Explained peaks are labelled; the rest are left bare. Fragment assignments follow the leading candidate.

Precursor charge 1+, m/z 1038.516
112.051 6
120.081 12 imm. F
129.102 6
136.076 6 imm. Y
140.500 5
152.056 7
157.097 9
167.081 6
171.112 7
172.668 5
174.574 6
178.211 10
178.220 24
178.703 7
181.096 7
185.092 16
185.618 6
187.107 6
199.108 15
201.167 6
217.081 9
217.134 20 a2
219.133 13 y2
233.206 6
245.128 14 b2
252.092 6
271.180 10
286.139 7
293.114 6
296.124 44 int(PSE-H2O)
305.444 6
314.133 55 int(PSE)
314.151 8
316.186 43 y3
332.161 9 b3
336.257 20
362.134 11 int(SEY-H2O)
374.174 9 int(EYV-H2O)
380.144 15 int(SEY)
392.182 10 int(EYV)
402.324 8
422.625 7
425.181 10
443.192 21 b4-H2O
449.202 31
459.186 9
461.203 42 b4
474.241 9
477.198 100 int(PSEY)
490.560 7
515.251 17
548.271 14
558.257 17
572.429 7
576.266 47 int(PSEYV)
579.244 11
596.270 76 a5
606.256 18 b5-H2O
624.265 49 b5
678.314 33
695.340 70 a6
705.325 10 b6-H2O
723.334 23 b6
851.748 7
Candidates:
1. FPSEYVPTV 99%
Molecular formula: C50H71N9O15; Calculated monoisotopic mass: 1037.5070 Da; Bonds covered: 6 of 8; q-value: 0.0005; Stretches of unproven order: F1-P2, T8-V9

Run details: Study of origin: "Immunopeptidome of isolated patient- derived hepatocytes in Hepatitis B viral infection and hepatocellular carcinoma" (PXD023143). In terms of species, the sample is from Homo sapiens. The sample: extract: HLA-I bound peptides (immunoprecipitation). These peptides were analyzed without prior protease digestion. Peptides were fragmented with HCD and the spectra were recorded on Orbitrap Fusion Lumos.